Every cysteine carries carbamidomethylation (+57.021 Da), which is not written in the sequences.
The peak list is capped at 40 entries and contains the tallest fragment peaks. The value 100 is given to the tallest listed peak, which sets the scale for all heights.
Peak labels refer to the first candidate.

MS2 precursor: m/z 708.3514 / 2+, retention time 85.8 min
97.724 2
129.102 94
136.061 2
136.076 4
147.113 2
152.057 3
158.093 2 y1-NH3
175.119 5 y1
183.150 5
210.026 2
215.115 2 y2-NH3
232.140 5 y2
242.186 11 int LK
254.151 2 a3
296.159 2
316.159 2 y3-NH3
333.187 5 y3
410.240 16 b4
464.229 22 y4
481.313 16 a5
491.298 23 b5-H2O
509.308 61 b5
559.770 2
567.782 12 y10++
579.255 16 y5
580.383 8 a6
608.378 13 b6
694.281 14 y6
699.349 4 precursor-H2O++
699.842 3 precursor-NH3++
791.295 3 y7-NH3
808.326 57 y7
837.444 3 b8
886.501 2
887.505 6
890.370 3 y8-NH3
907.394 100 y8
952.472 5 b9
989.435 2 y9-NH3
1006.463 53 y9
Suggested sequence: (pyro)-QGLKVVNDDMTGR [0.99]
Molecular formula: C58H98N18O21S
Intensity explained: 79%
Bonds covered: 10 of 12
Taxon: Staphylococcus aureus
Neutral mass: 1414.688 Da
Order taken from the database: Q1-L3

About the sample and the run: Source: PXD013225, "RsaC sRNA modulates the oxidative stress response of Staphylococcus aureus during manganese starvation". Derived from Staphylococcus aureus. The sample: material: cytoplasmic proteins; method: label-free nanoLC-MS/MS. enzyme=trypsin.